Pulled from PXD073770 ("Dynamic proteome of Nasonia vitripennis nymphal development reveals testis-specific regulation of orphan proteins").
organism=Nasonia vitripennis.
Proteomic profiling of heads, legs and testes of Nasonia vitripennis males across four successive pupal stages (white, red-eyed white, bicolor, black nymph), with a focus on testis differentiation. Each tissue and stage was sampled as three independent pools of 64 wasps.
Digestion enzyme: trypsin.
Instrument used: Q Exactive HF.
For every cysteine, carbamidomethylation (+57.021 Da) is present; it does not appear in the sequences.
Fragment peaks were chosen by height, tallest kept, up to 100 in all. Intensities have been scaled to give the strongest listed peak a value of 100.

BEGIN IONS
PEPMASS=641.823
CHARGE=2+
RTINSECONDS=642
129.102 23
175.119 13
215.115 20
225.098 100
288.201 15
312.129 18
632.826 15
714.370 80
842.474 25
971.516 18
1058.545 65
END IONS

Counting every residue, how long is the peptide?
Residues: 11.

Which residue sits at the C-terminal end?
Arginine [R].

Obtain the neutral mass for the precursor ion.
The neutral mass is 1281.631 Da, from (m/z − 1.00728) × 2.

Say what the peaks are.
  225.098 b2
  714.370 y6
  1058.545 y9
  842.474 y7
  312.129 b3
  971.516 y8
  632.826 p-H2O²⁺
  288.201 y2
  175.119 y1

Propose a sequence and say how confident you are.
* SHSEKPEAELR 0.99

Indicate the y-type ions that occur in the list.
y1, y2, y6, y7, y8 and y9.

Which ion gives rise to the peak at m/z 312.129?
It is b3 at m/z 312.129: the first 3 residues (SHS), charge 1+.